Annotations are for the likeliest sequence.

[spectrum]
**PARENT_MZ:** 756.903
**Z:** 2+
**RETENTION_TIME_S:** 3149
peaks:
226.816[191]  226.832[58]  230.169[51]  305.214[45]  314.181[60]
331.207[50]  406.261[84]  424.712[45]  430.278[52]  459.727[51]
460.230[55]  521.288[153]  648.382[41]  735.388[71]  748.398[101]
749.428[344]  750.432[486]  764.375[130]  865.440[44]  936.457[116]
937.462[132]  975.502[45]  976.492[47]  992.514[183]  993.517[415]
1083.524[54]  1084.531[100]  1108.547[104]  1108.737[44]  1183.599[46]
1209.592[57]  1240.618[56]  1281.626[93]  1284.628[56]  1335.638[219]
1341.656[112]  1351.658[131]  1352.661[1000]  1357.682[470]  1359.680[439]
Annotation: 331.207 (y3), 430.278 (y4), 648.382 (y6), 749.428 (y7), 992.514 (y9), 406.261 (b1), 521.288 (b2), 764.375 (b4), 936.457 (b6), 1083.524 (b7), 314.181 (y3-NH3), 305.214 (cleaved tag), 937.462 (b6 isotope)
Peptide call: [TMTpro]-TDQDTAFVGVR, very high
Formula: C59[13C]7H106N16[15N]2O22
Theoretical neutral mass: 1511.7905 Da
Intensity explained: 24%
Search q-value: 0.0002
From protein: Putative outer membrane protein (Bd3059, Q6MIT9)
Location: 376-386
Organism: Bdellovibrio bacteriovorus
Stretches of unproven order: Q3-D4, G9-R11

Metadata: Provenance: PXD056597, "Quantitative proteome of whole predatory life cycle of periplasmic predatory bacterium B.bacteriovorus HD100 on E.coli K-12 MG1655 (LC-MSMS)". Taxon: Bdellovibrio bacteriovorus HD100. Experimental condition: strain: HD100 and K-12 MG1655; material: cell pellet; genotype: wild type; medium: Ca/HEPES buffer. Digested with trypsin. Source instrument: Orbitrap Fusion Lumos.